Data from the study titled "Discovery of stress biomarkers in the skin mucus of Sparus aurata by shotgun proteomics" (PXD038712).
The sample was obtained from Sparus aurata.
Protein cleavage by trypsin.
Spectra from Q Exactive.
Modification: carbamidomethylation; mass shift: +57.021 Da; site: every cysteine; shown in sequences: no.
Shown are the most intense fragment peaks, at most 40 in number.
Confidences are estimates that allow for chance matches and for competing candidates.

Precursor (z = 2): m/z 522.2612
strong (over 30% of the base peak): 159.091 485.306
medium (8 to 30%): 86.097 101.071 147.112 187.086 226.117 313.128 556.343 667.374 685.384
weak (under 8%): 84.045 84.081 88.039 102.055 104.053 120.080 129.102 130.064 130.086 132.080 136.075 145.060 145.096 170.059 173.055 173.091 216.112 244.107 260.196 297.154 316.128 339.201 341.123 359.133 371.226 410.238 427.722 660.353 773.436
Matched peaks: 147.112: y(1) +K; 260.196: y(2) +I; 485.306: y(4) +PQ; 556.343: y(5) +A; 685.384: y(6) +E; 173.055: b(2) +DG; 359.133: b(3) +W; 129.102: y(1)-H2O; 130.086: y(1)-NH3; 371.226: y(3)-NH3; 667.374: y(6)-H2O; 427.722: y(7)-NH3 2+; 341.123: b(3)-H2O; 88.039: a(1); 145.060: a(2); 216.112: internal-GW-CO; 226.117: internal-PQ; 244.107: internal-GW; 297.154: internal-APQ; 316.128: internal-WE; 339.201: internal-PQI; 410.238: internal-APQI; 84.045: E-H2O immonium; 84.081: K-NH3 immonium; 86.097: L/I immonium; 101.071: Q immonium; 102.055: E immonium; 159.091: W immonium
Best hit: DGWEAPQIK
Match probability: 99%
Molecular formula: C47H70N12O15
Calculated monoisotopic mass: 1042.5084 Da
Precursor mass error: -0.5 ppm
Explained intensity: 83%
Backbone bonds with an ion: 6 of 8
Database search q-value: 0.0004
Residues the ladder does not order: D1-G2, P6-Q7